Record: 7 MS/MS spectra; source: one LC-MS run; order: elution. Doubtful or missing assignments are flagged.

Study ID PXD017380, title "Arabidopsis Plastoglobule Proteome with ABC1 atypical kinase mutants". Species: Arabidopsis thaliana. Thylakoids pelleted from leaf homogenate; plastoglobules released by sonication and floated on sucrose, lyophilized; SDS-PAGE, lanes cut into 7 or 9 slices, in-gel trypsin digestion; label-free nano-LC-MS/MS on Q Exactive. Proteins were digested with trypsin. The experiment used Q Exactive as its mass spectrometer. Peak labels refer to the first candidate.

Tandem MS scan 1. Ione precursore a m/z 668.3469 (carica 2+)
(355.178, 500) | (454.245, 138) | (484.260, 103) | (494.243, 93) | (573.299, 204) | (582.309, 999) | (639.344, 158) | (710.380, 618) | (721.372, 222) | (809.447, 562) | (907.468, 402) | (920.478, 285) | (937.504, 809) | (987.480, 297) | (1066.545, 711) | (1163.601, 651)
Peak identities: 573.299 [y10-H2O++]; 582.309 [y10++]; 639.344 [y5]; 710.380 [y6]; 809.447 [y7]; 920.478 [y8-NH3]; 937.504 [y8]; 1066.545 [y9]; 1163.601 [y10]
Putative peptide: ATPEQVAS(+27.99)YTLK, about even; else ATPEQVASYT(+27.99)LK, less likely

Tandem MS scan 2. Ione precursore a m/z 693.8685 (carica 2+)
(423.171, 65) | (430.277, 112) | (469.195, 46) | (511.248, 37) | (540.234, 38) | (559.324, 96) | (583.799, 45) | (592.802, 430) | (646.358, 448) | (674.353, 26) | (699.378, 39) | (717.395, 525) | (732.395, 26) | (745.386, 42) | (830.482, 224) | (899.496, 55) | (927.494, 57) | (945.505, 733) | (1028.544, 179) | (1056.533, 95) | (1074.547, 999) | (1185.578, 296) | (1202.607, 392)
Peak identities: 430.277 [y4]; 540.234 [b5-NH3]; 559.324 [y5]; 592.802 [y11-H2O++]; 646.358 [y6]; 699.378 [y7-H2O]; 717.395 [y7]; 830.482 [y8]; 927.494 [y9-H2O]; 945.505 [y9]; 1056.533 [y10-H2O]; 1074.547 [y10]; 1185.578 [y11-NH3]; 1202.607 [y11]
Putative peptide: ALQES(+27.99)LASELAAR, highly likely
Mods: formylation on S5; Monoisotopic mass: 1385.7151 Da; Bond coverage: 8 of 12

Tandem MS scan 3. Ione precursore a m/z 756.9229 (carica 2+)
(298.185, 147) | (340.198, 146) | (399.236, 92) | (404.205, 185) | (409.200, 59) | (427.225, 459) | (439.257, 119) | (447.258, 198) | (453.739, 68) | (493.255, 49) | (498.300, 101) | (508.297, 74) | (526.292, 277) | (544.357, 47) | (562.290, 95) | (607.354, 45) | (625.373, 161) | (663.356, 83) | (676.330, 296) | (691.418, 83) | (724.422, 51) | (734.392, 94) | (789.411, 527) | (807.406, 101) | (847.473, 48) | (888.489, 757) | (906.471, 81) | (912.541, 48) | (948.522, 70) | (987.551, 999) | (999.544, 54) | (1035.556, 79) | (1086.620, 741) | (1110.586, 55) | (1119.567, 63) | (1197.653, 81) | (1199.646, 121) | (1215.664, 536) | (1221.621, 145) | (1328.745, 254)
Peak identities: 427.225 [b4]; 439.257 [int(PLEV)]; 447.258 [y5]; 526.292 [b5]; 562.290 [y6]; 607.354 [b6-H2O]; 676.330 [y7]; 724.422 [b7]; 789.411 [y8]; 888.489 [y9]; 987.551 [y10]; 1086.620 [y11]; 1197.653 [y12-H2O]; 1215.664 [y12]; 1328.745 [y13]
Putative peptide: SPLEVVVLNDSGGVK, almost certain
Mods: none; Monoisotopic mass: 1511.8195 Da; Bond coverage: 9 of 14; Peptide ends: one end was not made by the enzyme

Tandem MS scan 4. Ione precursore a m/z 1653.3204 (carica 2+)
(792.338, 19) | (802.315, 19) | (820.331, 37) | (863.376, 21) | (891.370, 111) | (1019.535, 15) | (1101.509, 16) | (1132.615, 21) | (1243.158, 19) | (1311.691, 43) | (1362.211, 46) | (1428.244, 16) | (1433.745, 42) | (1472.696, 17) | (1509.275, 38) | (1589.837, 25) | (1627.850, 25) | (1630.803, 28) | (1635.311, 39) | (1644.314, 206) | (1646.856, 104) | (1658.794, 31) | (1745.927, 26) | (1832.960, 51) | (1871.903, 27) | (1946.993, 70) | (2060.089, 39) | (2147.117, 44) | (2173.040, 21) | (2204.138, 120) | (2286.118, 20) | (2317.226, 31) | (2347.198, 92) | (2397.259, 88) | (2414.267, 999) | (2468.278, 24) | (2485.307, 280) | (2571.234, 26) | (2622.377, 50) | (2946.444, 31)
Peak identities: 792.338 [a7]; 802.315 [b7-H2O]; 820.331 [b7]; 863.376 [a8]; 891.370 [b8]; 1019.535 [y9]; 1101.509 [b10]; 1132.615 [y10]; 1243.158 [y25++]; 1311.691 [y26++]; 1362.211 [y27++]; 1433.745 [y13]; 1472.696 [b14]; 1509.275 [y29++]; 1589.837 [y15]; 1630.803 [a16]; 1644.314 [p-NH3++]; 1646.856 [y16]; 1658.794 [b16]; 1745.927 [y17]; 1832.960 [y18]; 1871.903 [b19]; 1946.993 [y19]; 2060.089 [y20]; 2147.117 [y21]; 2173.040 [b22]; 2204.138 [y22]; 2286.118 [b23]; 2317.226 [y23]; 2397.259 [y24-NH3]; 2414.267 [y24]; 2468.278 [y25-NH3]; 2485.307 [y25]; 2622.377 [y26]; 2946.444 [b29]
Putative peptide: SAEYMTHAPLGSLNSVGGVATEINAVNYVSPR isolated at M+1, almost certain
Mods: none; Monoisotopic mass: 3303.6194 Da; Bond coverage: 18 of 31; Source protein: Photosystem II CP43 reaction center protein (psbC, P56778); Position in protein: 392-423; Protein's organism: Arabidopsis thaliana

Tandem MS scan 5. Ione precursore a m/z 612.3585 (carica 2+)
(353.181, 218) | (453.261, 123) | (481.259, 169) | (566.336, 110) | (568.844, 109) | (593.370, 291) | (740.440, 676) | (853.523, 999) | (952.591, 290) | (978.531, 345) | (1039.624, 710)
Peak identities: 353.181 [b4-H2O]; 568.844 [y10++]; 593.370 [y5]; 740.440 [y6]; 853.523 [y7]; 952.591 [y8]; 1039.624 [y9]
Putative peptide: SPSVIFGYLLK, almost certain
Mods: none; Monoisotopic mass: 1222.6962 Da; Bond coverage: 6 of 10; Source protein: Photosystem II CP43 reaction center protein (psbC, P56778); Position in protein: 205-215; Protein's organism: Arabidopsis thaliana; Peptide ends: one end was not made by the enzyme

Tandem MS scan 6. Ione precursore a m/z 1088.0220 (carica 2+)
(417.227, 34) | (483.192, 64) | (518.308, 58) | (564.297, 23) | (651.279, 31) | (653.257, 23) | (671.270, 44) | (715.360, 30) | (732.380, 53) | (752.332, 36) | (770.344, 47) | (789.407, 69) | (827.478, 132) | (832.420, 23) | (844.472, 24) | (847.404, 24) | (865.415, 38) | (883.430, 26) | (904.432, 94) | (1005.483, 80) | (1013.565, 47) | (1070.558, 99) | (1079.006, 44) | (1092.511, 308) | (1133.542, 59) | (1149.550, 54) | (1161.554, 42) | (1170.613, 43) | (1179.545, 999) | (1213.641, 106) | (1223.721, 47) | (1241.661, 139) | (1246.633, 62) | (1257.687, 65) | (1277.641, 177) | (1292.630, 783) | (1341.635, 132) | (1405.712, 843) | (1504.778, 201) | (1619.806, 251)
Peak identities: 417.227 [y4]; 483.192 [int(YGFD)]; 564.297 [y5]; 653.257 [b6-H2O]; 671.270 [b6]; 715.360 [y7-NH3]; 732.380 [y7]; 752.332 [b7-H2O]; 770.344 [b7]; 789.407 [y8]; 865.415 [b8-H2O]; 883.430 [b8]; 904.432 [y9]; 1005.483 [y10]; 1079.006 [p-H2O++]; 1092.511 [y11]; 1161.554 [y12-H2O]; 1179.545 [y12]; 1292.630 [y13]; 1405.712 [y14]; 1504.778 [y15]; 1619.806 [y16]
Putative peptide: TSYGFDVLLSSTS(+27.99)GPAFNAGR, highly likely
Mods: formylation on S13; Monoisotopic mass: 2174.0280 Da; Bond coverage: 12 of 20

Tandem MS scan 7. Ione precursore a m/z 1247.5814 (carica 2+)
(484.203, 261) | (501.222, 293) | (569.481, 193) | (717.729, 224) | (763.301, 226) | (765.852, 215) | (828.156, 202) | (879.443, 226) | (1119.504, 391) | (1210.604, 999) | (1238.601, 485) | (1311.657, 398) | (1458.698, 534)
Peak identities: 484.203 [b3-NH3]; 501.222 [b3]; 879.443 [y7]; 1210.604 [y10]; 1311.657 [y11]; 1458.698 [y12]
Putative peptide: QWWFGGGTDFTPAYIFEEDVK isolated at M+1, highly likely
Mods: none; Monoisotopic mass: 2492.1325 Da; Bond coverage: 5 of 20